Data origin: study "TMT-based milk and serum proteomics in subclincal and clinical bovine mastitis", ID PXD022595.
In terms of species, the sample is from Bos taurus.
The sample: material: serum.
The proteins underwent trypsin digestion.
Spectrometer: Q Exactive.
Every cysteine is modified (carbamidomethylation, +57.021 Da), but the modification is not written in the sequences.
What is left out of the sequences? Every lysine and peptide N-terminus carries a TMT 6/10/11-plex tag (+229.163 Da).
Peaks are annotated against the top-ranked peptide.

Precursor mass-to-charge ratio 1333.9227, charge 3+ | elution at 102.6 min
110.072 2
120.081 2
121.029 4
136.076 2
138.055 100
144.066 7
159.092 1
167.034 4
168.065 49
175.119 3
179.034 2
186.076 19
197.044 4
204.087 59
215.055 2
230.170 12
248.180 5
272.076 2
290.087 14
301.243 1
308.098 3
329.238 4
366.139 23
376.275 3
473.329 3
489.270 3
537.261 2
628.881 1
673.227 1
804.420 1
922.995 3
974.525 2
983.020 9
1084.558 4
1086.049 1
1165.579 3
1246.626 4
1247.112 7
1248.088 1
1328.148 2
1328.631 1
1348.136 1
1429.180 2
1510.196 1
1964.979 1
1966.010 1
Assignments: 175.119 is y1 +R; 329.238 is b1 +V; 489.270 is b2 +C; 804.420 is b5 +PFA; 974.525 is b7 +GI; 301.243 is a1; 138.055 is HexNAc fragment oxonium; 144.066 is HexNAc fragment oxonium; 168.065 is HexNAc-2H2O oxonium; 186.076 is HexNAc-H2O oxonium; 204.087 is HexNAc oxonium; 366.139 is HexHexNAc oxonium; 983.020 is Y1^2+; 1084.558 is Y2^2+; 1165.579 is Y3^2+; 1246.626 is Y4^2+; 120.081 is immonium F; 230.170 is cleaved tag
Possible identities:
1. VCPFAGILENGTVR with an N-glycan of about 2238 Da, composition not settled, 90%
Neutral mass: 3998.746 Da